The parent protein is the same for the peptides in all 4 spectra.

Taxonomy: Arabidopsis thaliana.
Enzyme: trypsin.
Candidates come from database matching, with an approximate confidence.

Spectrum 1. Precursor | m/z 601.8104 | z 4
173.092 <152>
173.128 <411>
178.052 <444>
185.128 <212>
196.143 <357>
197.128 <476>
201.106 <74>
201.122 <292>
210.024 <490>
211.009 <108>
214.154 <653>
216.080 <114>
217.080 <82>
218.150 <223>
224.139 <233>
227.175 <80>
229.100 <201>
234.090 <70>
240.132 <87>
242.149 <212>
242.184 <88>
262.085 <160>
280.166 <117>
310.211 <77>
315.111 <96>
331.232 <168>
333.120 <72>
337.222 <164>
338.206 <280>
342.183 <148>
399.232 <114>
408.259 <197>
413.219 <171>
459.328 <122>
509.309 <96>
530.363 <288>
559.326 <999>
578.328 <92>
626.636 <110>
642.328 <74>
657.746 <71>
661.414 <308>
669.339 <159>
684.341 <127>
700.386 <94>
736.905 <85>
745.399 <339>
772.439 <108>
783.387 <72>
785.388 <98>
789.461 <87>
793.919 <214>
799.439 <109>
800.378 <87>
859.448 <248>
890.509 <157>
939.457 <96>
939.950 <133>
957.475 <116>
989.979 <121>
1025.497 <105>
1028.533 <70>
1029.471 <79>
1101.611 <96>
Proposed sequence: QIIATC[Carbamidomethyl]MNDQKDKLWPMLAK - 99%
Annotated peaks: int AT = 173.092; int IA = 185.128; int PM-CO = 201.106; y2-NH3 = 201.122; a2 = 214.154; y2 = 218.150; b2-H2O = 224.139; int II = 227.175; int PM = 229.100; int TC[Carbamidomethyl]-CO = 234.090; b2 = 242.149; int KL = 242.184; int TC[Carbamidomethyl] = 262.085; y5^2+ = 280.166; int ATC[Carbamidomethyl]-H2O = 315.111; y3 = 331.232; int ATC[Carbamidomethyl] = 333.120; b3-H2O = 337.222; b3-NH3 = 338.206; int PML = 342.183; b4-H2O = 408.259; int PMLA = 413.219; b5-H2O = 509.309; y5 = 559.326; y15^3+ = 626.636; b6-H2O = 669.339; y12^2+ = 736.905; y6 = 745.399; y13^2+ = 793.919; b7-H2O = 800.378; y14^2+ = 859.448; y15^2+ = 939.457; y16^2+ = 989.979; y17^2+ = 1025.497; y9 = 1101.611

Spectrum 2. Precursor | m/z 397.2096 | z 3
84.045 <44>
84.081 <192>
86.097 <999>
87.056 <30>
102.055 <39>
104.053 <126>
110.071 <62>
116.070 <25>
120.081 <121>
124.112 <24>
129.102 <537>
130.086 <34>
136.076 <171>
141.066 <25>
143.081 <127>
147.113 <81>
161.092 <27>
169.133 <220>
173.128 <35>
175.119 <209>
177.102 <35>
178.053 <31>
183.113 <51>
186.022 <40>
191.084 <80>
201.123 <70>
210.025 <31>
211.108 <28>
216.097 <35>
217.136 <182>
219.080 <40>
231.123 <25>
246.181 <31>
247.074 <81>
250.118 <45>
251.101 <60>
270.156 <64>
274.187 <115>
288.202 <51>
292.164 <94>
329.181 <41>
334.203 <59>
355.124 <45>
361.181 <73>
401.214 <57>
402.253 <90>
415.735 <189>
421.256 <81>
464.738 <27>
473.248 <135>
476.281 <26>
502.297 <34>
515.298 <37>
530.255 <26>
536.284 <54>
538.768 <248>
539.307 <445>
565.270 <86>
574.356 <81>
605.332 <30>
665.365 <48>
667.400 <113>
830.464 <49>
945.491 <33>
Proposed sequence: IMDYKHNIR - 99%
Annotated peaks: K-NH3 immonium = 84.081; L/I immonium = 86.097; N immonium = 87.056; M immonium = 104.053; H immonium = 110.071; Y immonium = 136.076; y1 = 175.119; a2 = 217.136; int MD-CO = 219.080; int MD = 247.074; y4^2+ = 270.156; y2 = 288.202; int YK = 292.164; y5^2+ = 334.203; y6^2+ = 415.735; y7-NH3^2+ = 464.738; y7^2+ = 473.248; y8-NH3^2+ = 530.255; y8^2+ = 538.768; y4 = 539.307; y5 = 667.400; y6 = 830.464; y7 = 945.491

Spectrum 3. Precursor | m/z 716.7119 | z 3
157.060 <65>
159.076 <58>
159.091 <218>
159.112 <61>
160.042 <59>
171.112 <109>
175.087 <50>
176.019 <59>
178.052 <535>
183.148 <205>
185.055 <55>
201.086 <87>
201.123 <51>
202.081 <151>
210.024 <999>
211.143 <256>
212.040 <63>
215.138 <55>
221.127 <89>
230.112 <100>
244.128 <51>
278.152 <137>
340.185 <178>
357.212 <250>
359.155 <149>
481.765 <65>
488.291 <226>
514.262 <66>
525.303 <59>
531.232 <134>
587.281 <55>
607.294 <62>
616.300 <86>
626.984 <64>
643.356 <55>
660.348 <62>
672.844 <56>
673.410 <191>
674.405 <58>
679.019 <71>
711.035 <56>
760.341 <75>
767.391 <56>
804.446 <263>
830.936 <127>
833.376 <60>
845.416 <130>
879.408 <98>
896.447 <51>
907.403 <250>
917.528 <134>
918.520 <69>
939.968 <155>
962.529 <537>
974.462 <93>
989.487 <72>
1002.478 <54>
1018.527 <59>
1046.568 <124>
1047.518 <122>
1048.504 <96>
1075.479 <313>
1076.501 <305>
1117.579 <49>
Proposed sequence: LGVSMKNDEKELMGKPLMK - 99%
Annotated peaks: b2 = 171.112; int GVS = 244.128; y2 = 278.152; b4 = 357.212; y4 = 488.291; b11-H2O^2+ = 607.294; b11^2+ = 616.300; y16^3+ = 626.984; y11-H2O^2+ = 643.356; b12^2+ = 672.844; y6 = 673.410; y18^3+ = 679.019; precursor-NH3^3+ = 711.035; y7 = 804.446; b8 = 845.416; y15^2+ = 896.447; y8 = 917.528; y16^2+ = 939.968; b9 = 974.462; y9 = 1046.568

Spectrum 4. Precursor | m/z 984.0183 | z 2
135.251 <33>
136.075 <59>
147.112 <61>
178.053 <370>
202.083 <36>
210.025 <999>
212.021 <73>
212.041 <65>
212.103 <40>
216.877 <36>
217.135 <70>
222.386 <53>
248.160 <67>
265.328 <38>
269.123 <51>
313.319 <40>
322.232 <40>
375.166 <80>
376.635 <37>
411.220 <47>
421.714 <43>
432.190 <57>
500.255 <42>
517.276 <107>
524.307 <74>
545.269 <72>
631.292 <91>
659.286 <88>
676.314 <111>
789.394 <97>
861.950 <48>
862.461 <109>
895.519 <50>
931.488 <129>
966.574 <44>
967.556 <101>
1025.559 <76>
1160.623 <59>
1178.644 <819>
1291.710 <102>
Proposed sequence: IMGPNYIPGEKKDLYTK - 99%
Annotated peaks: Y immonium = 136.075; y1 = 147.112; a2 = 217.135; y2 = 248.160; int GPN = 269.123; int PNY = 375.166; y3 = 411.220; y4 = 524.307; b6-NH3 = 659.286; b6 = 676.314; b7 = 789.394; y15^2+ = 861.950; y7 = 895.519; y10-H2O = 1160.623; y10 = 1178.644; y11 = 1291.710

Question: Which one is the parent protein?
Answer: Elongation factor 2 (LOS1, Q9ASR1).

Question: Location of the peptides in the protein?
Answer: IMDYKHNIR (12-20), QIIATCMNDQKDKLWPMLAK (281-300), LGVSMKNDEKELMGKPLMK (301-319), IMGPNYIPGEKKDLYTK (411-427).

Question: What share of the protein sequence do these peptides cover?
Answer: The sequence coverage is 65 of 843 residues, equal to 8%.